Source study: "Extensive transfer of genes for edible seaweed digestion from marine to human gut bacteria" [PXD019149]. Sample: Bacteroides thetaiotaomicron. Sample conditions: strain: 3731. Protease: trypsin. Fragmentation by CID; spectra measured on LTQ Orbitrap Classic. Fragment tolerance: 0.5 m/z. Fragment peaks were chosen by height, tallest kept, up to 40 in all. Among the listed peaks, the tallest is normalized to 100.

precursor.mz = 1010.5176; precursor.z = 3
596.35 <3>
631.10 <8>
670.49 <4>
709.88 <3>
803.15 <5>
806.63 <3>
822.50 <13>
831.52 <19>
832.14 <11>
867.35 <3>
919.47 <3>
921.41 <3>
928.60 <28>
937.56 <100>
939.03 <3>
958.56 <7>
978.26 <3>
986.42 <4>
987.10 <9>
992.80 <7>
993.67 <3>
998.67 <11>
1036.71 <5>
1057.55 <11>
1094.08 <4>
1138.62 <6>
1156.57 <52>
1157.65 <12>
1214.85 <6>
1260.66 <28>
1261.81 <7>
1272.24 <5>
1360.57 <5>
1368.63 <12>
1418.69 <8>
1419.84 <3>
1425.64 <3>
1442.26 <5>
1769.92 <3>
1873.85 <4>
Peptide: GGTATVDKIDVVPN(+0.98)GWGTPLEVFEHVYK 0.98
Molecular formula: C139H209N33O43; Monoisotopic mass: 3028.5182 Da; Precursor error: +4.2 ppm; Intensity explained: 86%; Backbone bonds with an ion: 15 of 27; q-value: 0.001; Order not shown by the fragments: G1-T3, A4-V6, K8-I9, P13-N14, G17-T18, P19-E21, F23-V26
Peak assignments:
y12++	709.88
y13++	803.15
b16++	806.63
y6	822.50
y14++	831.52
y7	921.41
y16-H2O++	928.60
y16++	937.56
y25+++	939.03
b10	958.56
y17++	987.10
y18++	1036.71
b11	1057.55
y19++	1094.08
b12-H2O	1138.62
b12	1156.57
b12 iso1	1157.65
y21++	1214.85
y10	1260.66
y10 iso1	1261.81
y22++	1272.24
b26++	1360.57
b14	1368.63
y12	1418.69
y12 iso1	1419.84
b15	1425.64
b27++	1442.26
b18	1769.92
y16	1873.85